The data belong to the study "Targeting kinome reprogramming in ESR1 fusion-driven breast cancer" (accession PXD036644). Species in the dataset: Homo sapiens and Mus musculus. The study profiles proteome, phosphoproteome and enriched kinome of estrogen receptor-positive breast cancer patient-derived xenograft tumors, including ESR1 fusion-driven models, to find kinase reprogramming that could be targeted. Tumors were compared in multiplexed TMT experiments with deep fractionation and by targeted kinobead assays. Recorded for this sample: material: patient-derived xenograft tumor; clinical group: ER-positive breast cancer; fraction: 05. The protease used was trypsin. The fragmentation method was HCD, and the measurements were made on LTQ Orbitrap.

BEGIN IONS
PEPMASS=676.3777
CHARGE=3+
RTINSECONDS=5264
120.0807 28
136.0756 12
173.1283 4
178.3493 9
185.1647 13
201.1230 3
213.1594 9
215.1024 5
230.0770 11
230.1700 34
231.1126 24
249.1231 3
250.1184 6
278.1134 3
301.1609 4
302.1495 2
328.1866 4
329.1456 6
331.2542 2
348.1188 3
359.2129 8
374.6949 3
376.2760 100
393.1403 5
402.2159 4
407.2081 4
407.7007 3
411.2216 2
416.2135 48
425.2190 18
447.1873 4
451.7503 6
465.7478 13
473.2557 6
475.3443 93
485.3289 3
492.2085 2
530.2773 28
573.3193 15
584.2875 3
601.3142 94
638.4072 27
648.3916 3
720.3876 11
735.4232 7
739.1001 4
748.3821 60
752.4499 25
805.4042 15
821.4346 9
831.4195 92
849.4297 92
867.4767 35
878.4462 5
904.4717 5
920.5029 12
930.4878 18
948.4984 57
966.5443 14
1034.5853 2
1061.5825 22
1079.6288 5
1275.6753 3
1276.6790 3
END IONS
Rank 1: [TMT6plex]-ENGAFTVLVDNYVK[TMT6plex] 99%
Calculated mass: 2026.1141 Da; Precursor error: -1.4 ppm; Matched intensity: 86%; Taxon: Homo sapiens; Measured neutral mass: 2026.111 Da; Order not shown by the fragments: none
Annotation:
ion	m/z
y1	376.2760
y2	475.3443
y3	638.4072
y4	752.4499
y5	867.4767
y6	966.5443
y7	1079.6288
b1	359.2129
b2	473.2557
b3	530.2773
b4	601.3142
b5	748.3821
b6	849.4297
b7	948.4984
b8	1061.5825
b10	1275.6753
y4-NH3	735.4232
b4-NH3	584.2875
b6-H2O	831.4195
b7-H2O	930.4878
a4	573.3193
a5	720.3876
a6	821.4346
a7	920.5029
internal TV-CO	173.1283
internal VL-CO	185.1647
internal TV	201.1230
internal VL	213.1594
internal VD	215.1024
internal DN	230.0770
internal FT-H2O	231.1126
internal FT	249.1231
internal NY-CO	250.1184
internal NY	278.1134
internal LVD	328.1866
internal VDN	329.1456
internal DNY	393.1403
internal VDNY	492.2085
immonium F	120.0807
immonium Y	136.0756
whole tag	230.1700
b10 isotope	1276.6790